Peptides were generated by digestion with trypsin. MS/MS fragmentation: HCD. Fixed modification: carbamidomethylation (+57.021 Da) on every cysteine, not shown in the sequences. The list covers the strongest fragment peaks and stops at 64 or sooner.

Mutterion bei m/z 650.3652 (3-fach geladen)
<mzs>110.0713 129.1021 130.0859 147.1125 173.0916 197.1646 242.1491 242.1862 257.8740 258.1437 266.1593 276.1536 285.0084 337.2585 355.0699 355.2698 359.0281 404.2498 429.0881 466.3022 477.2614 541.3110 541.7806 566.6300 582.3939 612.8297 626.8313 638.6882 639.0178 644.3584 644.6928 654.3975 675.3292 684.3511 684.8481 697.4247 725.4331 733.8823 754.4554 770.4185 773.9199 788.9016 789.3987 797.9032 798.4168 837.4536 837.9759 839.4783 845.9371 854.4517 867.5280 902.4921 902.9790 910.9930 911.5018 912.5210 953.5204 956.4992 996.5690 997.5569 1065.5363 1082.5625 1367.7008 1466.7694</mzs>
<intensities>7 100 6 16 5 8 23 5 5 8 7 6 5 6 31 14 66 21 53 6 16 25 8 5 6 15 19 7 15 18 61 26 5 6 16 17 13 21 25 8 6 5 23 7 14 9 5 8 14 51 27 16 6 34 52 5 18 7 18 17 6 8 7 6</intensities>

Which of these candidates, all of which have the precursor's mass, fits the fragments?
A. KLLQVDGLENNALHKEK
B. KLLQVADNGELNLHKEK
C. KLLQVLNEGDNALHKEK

A
The number of matched b and y ions is 28 for A, 16 for B and 19 for C.

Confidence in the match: firm, 99%
Peak identities:
- immonium H, 110.0713
- y1-H2O, 129.1021
- y1-NH3, 130.0859
- y1, 147.1125
- internal LQ, 242.1491
- b2, 242.1862
- y2-H2O, 258.1437
- internal HK, 266.1593
- y2, 276.1536
- b3-H2O, 337.2585
- b3, 355.2698
- y3, 404.2498
- b4-NH3, 466.3022
- y8++, 477.2614
- y4, 541.3110
- y9++, 541.7806
- b5, 582.3939
- b11++, 612.8297
- y11++, 626.8313
- p-H2O+++, 644.3584
- p-NH3+++, 644.6928
- y5, 654.3975
- y12++, 684.3511
- b6, 697.4247
- y6, 725.4331
- y13++, 733.8823
- b7, 754.4554
- y14-H2O++, 788.9016
- y14-NH3++, 789.3987
- y14++, 797.9032
- b15++, 837.4536
- y7, 839.4783
- y15-NH3++, 845.9371
- y15++, 854.4517
- b8, 867.5280
- y16-NH3++, 902.4921
- y16++, 910.9930
- y16++ 13C, 911.5018
- y8, 953.5204
- b9, 996.5690
- y9-NH3, 1065.5363
- y9, 1082.5625
- y12, 1367.7008
- y13, 1466.7694